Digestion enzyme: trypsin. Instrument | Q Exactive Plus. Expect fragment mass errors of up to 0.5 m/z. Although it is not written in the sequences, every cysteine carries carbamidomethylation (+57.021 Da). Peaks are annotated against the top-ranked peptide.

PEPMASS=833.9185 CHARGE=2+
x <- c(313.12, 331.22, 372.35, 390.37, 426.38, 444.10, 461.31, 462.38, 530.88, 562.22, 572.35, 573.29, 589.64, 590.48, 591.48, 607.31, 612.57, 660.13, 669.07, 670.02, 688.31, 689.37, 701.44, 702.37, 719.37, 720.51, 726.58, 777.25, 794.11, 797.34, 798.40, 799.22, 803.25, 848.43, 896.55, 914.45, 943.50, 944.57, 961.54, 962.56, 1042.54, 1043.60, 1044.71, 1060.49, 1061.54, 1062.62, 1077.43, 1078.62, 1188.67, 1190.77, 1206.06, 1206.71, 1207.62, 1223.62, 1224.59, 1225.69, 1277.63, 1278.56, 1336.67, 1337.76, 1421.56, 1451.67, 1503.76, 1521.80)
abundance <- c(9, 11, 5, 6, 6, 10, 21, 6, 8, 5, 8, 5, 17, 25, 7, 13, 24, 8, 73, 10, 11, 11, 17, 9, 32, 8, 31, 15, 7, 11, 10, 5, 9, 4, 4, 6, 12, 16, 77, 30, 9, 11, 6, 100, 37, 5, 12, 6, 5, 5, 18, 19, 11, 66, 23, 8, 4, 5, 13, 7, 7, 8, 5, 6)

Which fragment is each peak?
390.37: y4; 461.31: y5 +A; 590.48: y6 +E; 719.37: y7 +E; 961.54: y9 +NK; 1060.49: y10 +V; 1223.62: y11 +Y; 612.57: y11++; 1336.67: y12 +L; 669.07: y12++; 1451.67: y13 +D; 726.58: y13++; 777.25: y14++ +T; 331.22: b3 +NTD; 444.10: b4 +L; 607.31: b5 +Y; 1077.43: b9; 1277.63: b11 +EA; 1421.56: b13 +GS; 372.35: y4-H2O; 572.35: y6-H2O; 701.44: y7-H2O; 943.50: y9-H2O; 944.57: y9-NH3; 1042.54: y10-H2O; 1043.60: y10-NH3; 660.13: y12-H2O++; 313.12: b3-H2O; 426.38: b4-H2O; 688.31: b6-H2O; 803.25: b7-NH3; 1188.67: b10-H2O; 1503.76: b14-NH3; 1206.71: b10 or y11-NH3; 462.38: y5 isotope; 591.48: y6 isotope; 702.37: y7-H2O isotope; 720.51: y7 isotope; 962.56: y9 isotope; 1044.71: y10-NH3 isotope; 1061.54: y10 isotope; 1078.62: b9 isotope; 1224.59: y11 isotope; 1337.76: y12 isotope

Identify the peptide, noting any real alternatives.
NTDLYVNKEEAGSVK
ID confidence: firm, 99%